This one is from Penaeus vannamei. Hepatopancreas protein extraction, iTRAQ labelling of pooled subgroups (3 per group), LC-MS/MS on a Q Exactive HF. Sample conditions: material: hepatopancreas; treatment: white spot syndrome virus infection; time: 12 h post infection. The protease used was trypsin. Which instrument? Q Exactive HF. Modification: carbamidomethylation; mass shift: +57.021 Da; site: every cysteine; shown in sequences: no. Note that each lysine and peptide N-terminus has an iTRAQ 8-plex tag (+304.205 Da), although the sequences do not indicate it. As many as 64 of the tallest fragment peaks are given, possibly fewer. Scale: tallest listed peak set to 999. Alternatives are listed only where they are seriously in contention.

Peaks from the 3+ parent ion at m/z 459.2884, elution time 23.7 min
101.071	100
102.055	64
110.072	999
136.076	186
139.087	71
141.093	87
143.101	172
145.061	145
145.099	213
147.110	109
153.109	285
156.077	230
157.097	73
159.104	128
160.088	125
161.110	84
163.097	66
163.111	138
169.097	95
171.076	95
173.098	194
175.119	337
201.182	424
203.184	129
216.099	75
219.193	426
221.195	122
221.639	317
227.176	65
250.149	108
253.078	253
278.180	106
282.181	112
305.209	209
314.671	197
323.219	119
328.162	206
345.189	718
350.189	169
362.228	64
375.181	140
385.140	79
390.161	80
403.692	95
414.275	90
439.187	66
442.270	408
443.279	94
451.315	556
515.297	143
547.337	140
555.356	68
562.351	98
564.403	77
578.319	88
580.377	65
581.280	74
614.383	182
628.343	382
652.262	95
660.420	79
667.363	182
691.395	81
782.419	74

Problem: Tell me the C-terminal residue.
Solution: Lysine, i.e. K.

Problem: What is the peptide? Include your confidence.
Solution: {"GHEALLK": 0.95}

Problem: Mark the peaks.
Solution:
ion	m/z
Imm-H	110.072
y1	451.315
b3	628.343
tag ion	305.209
b3^2	314.671
b4^2	350.189
b2^2	250.149
y2	564.403
b1	362.228
Imm-E	102.055

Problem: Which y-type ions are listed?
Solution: y1 and y2.

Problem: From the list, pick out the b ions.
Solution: b1, b2, b3 and b4.

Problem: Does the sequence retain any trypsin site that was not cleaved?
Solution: No missed cleavages.